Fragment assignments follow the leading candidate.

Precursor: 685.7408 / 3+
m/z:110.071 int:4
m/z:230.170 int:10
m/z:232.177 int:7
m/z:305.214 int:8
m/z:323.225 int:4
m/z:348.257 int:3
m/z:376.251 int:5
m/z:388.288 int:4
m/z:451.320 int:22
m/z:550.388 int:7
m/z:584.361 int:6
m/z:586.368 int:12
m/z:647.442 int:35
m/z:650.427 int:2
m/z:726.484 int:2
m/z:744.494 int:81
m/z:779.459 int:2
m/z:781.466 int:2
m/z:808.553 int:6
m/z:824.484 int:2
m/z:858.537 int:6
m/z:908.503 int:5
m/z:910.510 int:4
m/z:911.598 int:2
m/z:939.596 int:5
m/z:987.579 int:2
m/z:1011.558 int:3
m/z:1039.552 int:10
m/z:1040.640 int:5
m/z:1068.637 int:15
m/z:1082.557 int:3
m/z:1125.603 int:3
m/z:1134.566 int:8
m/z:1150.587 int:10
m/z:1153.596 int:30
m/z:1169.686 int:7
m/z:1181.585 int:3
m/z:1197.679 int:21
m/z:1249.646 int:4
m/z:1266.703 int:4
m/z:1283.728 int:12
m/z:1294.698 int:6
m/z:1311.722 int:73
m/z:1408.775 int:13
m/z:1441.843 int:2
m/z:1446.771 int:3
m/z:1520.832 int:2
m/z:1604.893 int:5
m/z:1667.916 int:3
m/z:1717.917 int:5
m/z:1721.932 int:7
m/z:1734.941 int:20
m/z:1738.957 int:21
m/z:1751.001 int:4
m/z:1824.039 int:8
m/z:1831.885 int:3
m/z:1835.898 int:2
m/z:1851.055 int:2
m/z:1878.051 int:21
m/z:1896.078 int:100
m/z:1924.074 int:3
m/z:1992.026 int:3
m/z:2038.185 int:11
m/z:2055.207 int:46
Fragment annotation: intact tag 305.214, a1+ 348.257, b1+ 376.251, y1+ 451.320, y2+ 550.388, y3+ 647.442, y4-H2O+ 726.484, y4+ 744.494, b2+ 808.553, y5+ 858.537, a3+ 911.598, b3+ 939.596, y6+ 987.579, a4+ 1040.640, b4+ 1068.637, a5+ 1169.686, b5+ 1197.679, a6+ 1283.728, b6-NH3+ 1294.698, b6+ 1311.722, b7+ 1408.775, b9+ 1604.893, parent+ 2055.207
What it could be:
#1 [TMTpro]-AK[TMTpro]MEENPPVK[TMTpro] (99%)
Modified residues: a TMTpro tag on the N-terminus, a TMTpro tag on K2 and a TMTpro tag on K10
Calculated mass: 2054.2016 Da
Matched intensity: 52%
Observed mass: 2054.201 Da
Residues the ladder does not order: none

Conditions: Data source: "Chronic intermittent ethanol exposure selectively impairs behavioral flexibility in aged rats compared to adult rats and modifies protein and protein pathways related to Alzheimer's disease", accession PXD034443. The sample material stems from Rattus norvegicus. Conditions of this sample: material: hippocampus; time: aged (70 weeks old at start); tmt mix: ethanol gavage and water gavage rats; fraction: 6. Proteins were cut into peptides with trypsin. Tandem mass spectra were obtained on Q Exactive HF.